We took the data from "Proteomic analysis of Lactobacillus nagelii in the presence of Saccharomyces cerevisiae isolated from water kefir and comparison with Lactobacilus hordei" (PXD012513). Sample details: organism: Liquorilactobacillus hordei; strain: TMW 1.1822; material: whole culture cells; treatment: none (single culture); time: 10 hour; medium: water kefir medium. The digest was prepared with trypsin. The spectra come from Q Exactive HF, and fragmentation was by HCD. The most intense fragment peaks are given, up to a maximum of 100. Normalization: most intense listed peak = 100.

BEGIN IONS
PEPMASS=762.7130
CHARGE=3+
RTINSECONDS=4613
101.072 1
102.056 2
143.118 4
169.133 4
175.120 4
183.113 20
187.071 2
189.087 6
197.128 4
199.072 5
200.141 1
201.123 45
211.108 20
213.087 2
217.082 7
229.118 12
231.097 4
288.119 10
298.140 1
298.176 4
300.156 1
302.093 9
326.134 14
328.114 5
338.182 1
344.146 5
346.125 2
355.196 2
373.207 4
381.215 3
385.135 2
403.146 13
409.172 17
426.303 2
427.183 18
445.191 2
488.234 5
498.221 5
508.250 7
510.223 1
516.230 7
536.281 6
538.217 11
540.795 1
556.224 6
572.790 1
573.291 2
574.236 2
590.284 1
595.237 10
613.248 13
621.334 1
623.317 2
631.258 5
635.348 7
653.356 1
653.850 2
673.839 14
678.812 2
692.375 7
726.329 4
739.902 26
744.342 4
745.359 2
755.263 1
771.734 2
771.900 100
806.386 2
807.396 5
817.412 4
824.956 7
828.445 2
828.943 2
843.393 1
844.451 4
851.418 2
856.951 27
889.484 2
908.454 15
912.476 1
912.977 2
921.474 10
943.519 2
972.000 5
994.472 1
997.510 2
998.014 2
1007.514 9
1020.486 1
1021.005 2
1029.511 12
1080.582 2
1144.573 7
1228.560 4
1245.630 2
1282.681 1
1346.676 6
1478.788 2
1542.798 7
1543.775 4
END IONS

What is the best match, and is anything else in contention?
EVDTEGIPVTTHVTDAISVM[+15.9949]R, probability 99%

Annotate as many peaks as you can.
{"102.06": "a1", "169.13": "internal PV-CO", "175.12": "y1", "187.07": "internal EG", "189.09": "internal DT-CO", "197.13": "internal PV", "199.07": "internal DT-H2O", "201.12": "a2", "211.11": "b2-H2O", "213.09": "internal TE-H2O", "217.08": "internal DT", "229.12": "b2", "231.10": "internal TE", "288.12": "internal TEG", "298.18": "internal PVT", "300.16": "internal EGI", "326.13": "b3-H2O", "328.11": "internal DTE-H2O", "338.18": "y6-NH3²⁺", "344.15": "b3", "346.13": "internal DTE", "403.15": "internal DTEG", "427.18": "b4-H2O", "445.19": "b4", "508.25": "y4", "536.28": "internal PVTTH", "540.80": "y10-CH4SO²⁺", "556.22": "b5-H2O", "572.79": "y10²⁺", "574.24": "b5", "613.25": "b6-H2O", "621.33": "y5", "623.32": "y11²⁺", "631.26": "b6", "635.35": "internal PVTTHV", "673.84": "y12²⁺", "692.38": "y6", "726.33": "b7-H2O", "739.90": "y14-CH4SO²⁺", "744.34": "b7", "771.90": "y14²⁺", "807.40": "y7", "824.96": "y16-CH4SO²⁺", "828.45": "y15²⁺", "828.94": "y15²⁺ M+1", "844.45": "y8-CH4SO", "856.95": "y16²⁺", "908.45": "y8", "912.48": "y17-H2O²⁺", "912.98": "y17-NH3²⁺", "921.47": "y17²⁺", "943.52": "y9-CH4SO", "972.00": "y18²⁺", "997.51": "y19-CH4SO²⁺", "998.01": "y19-CH4SO²⁺ M+1", "1007.51": "y9", "1021.01": "y19-NH3²⁺", "1029.51": "y19²⁺", "1080.58": "y10-CH4SO", "1144.57": "y10", "1245.63": "y11", "1282.68": "y12-CH4SO", "1346.68": "y12", "1478.79": "y14-CH4SO", "1542.80": "y14"}

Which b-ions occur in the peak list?
b2, b3, b4, b5, b6 and b7.

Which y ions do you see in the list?
y1, y4, y5, y6, y7, y8, y9, y10, y11, y12, y14, y15, y16, y17, y18 and y19.

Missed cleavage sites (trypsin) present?
Count: 0.